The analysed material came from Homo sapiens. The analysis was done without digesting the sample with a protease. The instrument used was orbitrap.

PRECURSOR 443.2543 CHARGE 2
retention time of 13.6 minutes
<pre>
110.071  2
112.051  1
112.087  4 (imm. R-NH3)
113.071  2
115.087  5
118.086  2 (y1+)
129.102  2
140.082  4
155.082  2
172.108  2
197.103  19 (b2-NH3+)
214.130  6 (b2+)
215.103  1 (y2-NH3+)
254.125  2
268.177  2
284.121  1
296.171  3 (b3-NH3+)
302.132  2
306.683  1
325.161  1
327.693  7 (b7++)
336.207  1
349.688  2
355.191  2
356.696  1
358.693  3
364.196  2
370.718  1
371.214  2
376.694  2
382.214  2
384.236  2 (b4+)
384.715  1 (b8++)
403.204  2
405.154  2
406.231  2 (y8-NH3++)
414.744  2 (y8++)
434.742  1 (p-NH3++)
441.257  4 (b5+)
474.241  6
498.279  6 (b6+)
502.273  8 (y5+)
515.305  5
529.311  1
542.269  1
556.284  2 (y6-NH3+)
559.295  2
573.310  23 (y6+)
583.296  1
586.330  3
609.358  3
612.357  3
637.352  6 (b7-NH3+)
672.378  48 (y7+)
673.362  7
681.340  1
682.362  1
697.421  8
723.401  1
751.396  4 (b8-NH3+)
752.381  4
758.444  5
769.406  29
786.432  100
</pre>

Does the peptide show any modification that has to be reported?
No modification to report.

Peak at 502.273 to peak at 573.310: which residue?
With a residue mass of 71.037, alanine (A) matches the gap of 71.037.

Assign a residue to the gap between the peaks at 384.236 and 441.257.
The separation is 57.021, consistent with glycine (G) at residue mass 57.021.

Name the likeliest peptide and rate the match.
GRVAGGRNV
Certainty: very high
Looks chimeric with: GRSGPSRAV (2+, m/z 443.75): y5+ 529.311, b6+ 542.269, y6+ 586.330, y7+ 673.362, b8+ 769.406